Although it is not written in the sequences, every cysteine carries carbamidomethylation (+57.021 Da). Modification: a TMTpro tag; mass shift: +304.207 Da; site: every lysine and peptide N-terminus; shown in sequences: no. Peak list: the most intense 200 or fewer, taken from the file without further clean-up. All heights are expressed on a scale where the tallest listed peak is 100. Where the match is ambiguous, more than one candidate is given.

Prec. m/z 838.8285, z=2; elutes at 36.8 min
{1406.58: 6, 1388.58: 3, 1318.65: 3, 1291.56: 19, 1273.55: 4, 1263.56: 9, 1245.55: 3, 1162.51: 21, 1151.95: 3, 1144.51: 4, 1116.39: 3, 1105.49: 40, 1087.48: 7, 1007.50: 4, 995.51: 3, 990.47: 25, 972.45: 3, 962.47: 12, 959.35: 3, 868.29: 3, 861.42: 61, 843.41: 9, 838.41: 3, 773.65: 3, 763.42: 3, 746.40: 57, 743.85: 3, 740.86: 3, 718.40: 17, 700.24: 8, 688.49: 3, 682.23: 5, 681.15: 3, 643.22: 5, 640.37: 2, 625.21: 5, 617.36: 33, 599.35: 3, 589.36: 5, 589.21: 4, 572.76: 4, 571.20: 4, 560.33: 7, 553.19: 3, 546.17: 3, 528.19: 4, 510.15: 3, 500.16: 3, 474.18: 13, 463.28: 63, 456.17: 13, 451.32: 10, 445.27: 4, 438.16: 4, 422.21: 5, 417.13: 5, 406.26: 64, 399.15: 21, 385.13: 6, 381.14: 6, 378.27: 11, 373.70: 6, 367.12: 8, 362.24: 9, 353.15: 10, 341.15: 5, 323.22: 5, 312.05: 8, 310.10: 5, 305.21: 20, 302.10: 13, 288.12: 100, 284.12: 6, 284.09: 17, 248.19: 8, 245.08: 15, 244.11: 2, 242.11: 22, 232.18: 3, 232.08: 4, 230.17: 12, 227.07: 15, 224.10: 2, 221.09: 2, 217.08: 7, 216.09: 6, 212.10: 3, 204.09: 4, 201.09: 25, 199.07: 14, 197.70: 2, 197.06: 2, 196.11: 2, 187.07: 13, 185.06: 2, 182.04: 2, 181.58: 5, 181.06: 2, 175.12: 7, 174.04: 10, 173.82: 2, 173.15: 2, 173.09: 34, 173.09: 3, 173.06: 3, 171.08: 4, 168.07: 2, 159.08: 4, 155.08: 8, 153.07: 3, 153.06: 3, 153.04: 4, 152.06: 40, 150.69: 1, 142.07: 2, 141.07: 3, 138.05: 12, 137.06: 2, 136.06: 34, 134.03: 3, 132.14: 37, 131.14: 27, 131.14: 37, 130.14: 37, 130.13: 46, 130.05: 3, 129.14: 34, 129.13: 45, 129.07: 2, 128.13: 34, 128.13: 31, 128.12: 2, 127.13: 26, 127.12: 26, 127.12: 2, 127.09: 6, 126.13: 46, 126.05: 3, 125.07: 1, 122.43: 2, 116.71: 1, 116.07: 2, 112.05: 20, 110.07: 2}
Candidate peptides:
1. TGPGEDEDGEDT[Phospho]A, very high, 99%
Elemental formula: C57[13C]7H99N14[15N]2O34P
Bond coverage: 11 of 12
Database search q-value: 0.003
Species: Mus musculus
Neutral mass: 1675.642 Da
Peptide ends: one end was not made by the enzyme
Residues the ladder does not order: T12-A13
Labelled peaks: 126.13 is reporter, 127.09 is int. GP-CO, 127.12 is reporter, 127.12 is reporter, 127.13 is reporter, 128.12 is reporter, 128.13 is reporter, 128.13 is reporter, 129.13 is reporter, 129.14 is reporter, 130.13 is reporter, 130.14 is reporter, 131.14 is reporter, 131.14 is reporter, 132.14 is reporter, 155.08 is int. GP, 159.08 is int. GE-CO, 173.06 is int. DG, 173.09 is y2-H3PO4, 187.07 is int. GE, 212.10 is int. GPG, 217.08 is int. ED-CO, 227.07 is int. ED-H2O, 245.08 is int. ED, 284.09 is int. GED-H2O, 284.12 is int. PGE, 288.12 is y3-H3PO4, 302.10 is int. GED, 305.21 is whole tag, 341.15 is int. GPGE, 378.27 is a1, 399.15 is int. PGED, 406.26 is b1, 417.13 is int. DEDG, 445.27 is b2-H2O, 463.28 is b2, 474.18 is y5-H3PO4, 528.19 is int. PGEDE, 560.33 is b3, 589.21 is y6-H3PO4, 589.36 is a4, 599.35 is b4-H2O, 617.36 is b4, 643.22 is int. PGEDED, 718.40 is a5, 746.40 is b5, 843.41 is b6-H2O, 861.42 is b6, 962.47 is a7, 972.45 is b7-H2O, 990.47 is b7, 1087.48 is b8-H2O, 1105.49 is b8, 1116.39 is y11-H3PO4, 1144.51 is b9-H2O, 1162.51 is b9, 1263.56 is a10, 1273.55 is b10-H2O, 1291.56 is b10, 1388.58 is b11-H2O, 1406.58 is b11

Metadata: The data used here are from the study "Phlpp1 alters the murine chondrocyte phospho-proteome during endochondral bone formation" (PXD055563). Biological source: Mus musculus. The sample: material: chondrocytes; extract: phosphopeptide enriched (Fe-NTA); fraction: 07. Protein cleavage by trypsin. Which instrument? Orbitrap Fusion Lumos.